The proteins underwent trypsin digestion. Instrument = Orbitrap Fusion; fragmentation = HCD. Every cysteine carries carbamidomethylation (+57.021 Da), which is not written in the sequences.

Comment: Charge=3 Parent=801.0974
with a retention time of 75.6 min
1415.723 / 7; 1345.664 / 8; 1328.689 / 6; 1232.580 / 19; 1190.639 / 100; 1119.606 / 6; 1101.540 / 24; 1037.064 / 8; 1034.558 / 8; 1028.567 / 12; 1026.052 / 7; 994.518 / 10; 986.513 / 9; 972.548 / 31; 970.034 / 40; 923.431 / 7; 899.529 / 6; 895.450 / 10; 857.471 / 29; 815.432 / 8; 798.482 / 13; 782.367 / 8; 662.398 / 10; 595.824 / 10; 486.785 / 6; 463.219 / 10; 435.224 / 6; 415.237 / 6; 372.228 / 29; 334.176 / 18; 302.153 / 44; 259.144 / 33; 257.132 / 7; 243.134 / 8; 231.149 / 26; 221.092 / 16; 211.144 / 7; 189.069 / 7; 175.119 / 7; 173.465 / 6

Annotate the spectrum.
y1 (175.119), b2 (221.092), b3 (334.176), a4 (435.224), b4 (463.219), y7 (798.482), y14^2 (815.432), y8 (899.529), y17^2 (970.034), y18-17^2 (1026.052), y9 (1028.567), y18^2 (1034.558), y20^2 (1119.606), y11 (1328.689), y12 (1415.723)

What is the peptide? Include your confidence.
YGIEPLVTLSHYETPLSLVNR (confidence 99%)

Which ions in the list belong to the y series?
y1, y7, y8, y9, y11, y12, y14, y17, y18 and y20.

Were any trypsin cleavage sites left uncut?
No.